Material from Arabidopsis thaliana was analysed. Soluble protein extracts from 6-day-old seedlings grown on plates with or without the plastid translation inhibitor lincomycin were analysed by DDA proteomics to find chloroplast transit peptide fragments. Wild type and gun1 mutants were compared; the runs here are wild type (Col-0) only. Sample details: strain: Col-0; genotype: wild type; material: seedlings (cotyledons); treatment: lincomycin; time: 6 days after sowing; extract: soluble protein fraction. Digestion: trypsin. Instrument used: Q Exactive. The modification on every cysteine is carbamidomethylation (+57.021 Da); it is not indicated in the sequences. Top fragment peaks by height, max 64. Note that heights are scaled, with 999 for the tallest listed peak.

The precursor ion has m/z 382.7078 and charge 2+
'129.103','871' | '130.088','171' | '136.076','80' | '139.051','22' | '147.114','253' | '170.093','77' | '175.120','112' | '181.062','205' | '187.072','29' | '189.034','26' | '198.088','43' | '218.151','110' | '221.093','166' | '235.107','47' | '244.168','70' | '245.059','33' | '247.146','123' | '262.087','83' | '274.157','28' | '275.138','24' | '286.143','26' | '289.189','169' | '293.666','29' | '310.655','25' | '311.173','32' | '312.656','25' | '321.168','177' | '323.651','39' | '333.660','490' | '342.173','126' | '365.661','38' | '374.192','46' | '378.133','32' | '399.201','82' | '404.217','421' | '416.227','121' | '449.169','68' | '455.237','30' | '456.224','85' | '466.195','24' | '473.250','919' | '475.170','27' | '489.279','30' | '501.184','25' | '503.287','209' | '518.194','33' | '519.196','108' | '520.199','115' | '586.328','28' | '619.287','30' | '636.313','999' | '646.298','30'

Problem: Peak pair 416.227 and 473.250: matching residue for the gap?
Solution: Spacing 57.023 -> glycine (G), residue mass 57.021.

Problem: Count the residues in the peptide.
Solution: Length: 7 residues.

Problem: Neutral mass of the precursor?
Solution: Neutral mass: 763.401 Da; formula: (m/z − 1.00728) × 2.

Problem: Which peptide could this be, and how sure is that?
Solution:
* KYGPGSR 98%

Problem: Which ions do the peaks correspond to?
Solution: 136.076 = Imm-Y, 175.120 = y1, 274.157 = b2-H2O, 275.138 = b2-NH3, 374.192 = prec-NH3++, 399.201 = y4-NH3, 416.227 = y4, 455.237 = y5-H2O, 456.224 = y5-NH3, 473.250 = y5, 619.287 = y6-NH3, 636.313 = y6

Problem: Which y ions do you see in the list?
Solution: y1, y4, y5 and y6.

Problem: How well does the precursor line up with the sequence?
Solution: Against the calculated m/z of 382.7061, the error is +4.4 ppm.